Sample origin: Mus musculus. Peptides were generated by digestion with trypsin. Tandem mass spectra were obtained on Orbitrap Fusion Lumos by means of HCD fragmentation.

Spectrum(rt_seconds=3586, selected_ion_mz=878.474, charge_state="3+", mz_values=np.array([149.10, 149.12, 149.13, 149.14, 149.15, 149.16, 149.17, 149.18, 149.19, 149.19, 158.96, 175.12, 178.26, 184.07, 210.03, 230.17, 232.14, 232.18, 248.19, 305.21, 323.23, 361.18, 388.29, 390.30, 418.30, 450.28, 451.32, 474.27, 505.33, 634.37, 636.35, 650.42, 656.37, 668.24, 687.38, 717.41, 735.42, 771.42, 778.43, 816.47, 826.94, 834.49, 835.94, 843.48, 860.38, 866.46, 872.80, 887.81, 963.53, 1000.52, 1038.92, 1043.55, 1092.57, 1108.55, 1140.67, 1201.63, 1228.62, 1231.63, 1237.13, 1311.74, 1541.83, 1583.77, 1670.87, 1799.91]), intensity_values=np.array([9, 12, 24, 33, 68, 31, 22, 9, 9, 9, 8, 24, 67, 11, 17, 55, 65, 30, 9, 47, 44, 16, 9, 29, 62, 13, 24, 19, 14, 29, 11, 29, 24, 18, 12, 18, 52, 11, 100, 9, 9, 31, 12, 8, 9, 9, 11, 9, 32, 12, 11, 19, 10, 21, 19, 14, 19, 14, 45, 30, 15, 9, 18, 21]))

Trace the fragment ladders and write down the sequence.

For precursor m/z 878.474 and charge 3+: neutral mass 2632.400 Da.

y ladder, read from the C-terminal end, beginning with water plus a proton (19.018):
y1 175.12: +156.10 = R
y2 232.14: +57.02 = G
y3 361.18: +129.04 = E
y4 474.27: +113.09 = L/I
y? 1140.67: +666.40 = unidentified residues
y? 1311.74: +171.07 = a gap that fits G + N (order open)
y? 1541.83: +230.09 = a gap that fits E + T, or M + V (order open)
y? 1670.87: +129.04 = E
y? 1799.91: +129.04 = E
Mass difference, last y ion to MH+: 833.50 = unidentified residues

b ions in order from the N-terminus, measured from a proton (1.007):
b1 418.30: +417.29 = L/I with the terminal +304.21
b2 505.33: +87.03 = S
b3 634.37: +129.04 = E
b4 735.42: +101.05 = T
b5 834.49: +99.07 = V
b6 963.53: +129.04 = E
b7 1092.57: +129.04 = E

The steps fix [+304.2071]-LSETVEE<230.09><171.07><666.40>LEGR, where a mass stands for residues that they leave open. L is written for L/I.

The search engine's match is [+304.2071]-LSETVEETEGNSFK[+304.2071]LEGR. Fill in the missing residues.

230.09 Da is TE, whose residues add up to 230.090.
171.07 Da is GN, whose residues add up to 171.064.
666.40 Da is SFK[+304.2071], whose residues add up to 666.403.
Calculated mass 2632.384 Da; observed 2632.400 Da.

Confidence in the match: almost certain
Fragment ions:
y1: 175.12
y2: 232.14
y3: 361.18
y4: 474.27
y7: 1140.67
y9: 1311.74
y9^2: 656.37
y11: 1541.83
y11^2: 771.42
y12: 1670.87
y12^2: 835.94
y13: 1799.91
y15^2: 1000.52
y17^2: 1108.55
b1: 418.30
b2: 505.33
b3: 634.37
b4: 735.42
b5: 834.49
b6: 963.53
b7: 1092.57
b16^2: 1201.63
y12-H2O^2: 826.94
b4-H2O: 717.41
b5-H2O: 816.47
a1: 390.30
p-NH3^3: 872.80
cleaved tag: 305.21